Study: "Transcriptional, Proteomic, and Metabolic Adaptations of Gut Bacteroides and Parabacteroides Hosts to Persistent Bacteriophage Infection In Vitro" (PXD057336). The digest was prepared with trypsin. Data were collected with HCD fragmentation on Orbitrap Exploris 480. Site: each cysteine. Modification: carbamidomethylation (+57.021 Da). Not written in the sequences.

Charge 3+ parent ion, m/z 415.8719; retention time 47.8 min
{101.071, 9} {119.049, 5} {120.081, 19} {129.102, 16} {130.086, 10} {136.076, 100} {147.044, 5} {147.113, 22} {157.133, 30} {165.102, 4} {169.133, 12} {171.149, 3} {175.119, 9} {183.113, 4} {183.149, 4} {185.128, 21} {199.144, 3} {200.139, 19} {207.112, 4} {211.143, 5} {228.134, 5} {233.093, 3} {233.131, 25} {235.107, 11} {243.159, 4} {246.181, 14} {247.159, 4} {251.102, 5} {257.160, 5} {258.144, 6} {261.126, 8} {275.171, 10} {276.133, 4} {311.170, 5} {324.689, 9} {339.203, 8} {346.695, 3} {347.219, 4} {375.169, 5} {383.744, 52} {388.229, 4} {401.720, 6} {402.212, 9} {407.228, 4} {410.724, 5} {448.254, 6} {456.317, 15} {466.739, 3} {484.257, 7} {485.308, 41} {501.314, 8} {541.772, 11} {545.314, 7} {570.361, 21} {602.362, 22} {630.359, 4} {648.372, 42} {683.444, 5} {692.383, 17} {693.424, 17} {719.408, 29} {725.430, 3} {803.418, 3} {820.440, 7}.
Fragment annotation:
m/z 101.071: imm. Q
m/z 120.081: imm. F
m/z 136.076: imm. Y
m/z 175.119: y1
m/z 251.102: a2
m/z 346.695: y5^2
m/z 402.212: y6-17^2
m/z 410.724: y6^2
m/z 484.257: y7^2
m/z 541.772: y8^2
m/z 545.314: y4
m/z 692.383: y5
m/z 803.418: y6-17
m/z 820.440: y6
Potential peptides:
1. YDFQFQNKR (prob. 99%)
Chemical formula: C57H80N16O16; Monoisotopic mass: 1244.5938 Da; Error: +0.0 ppm; Share of listed intensity explained: 27%; Bond coverage: 6 of 8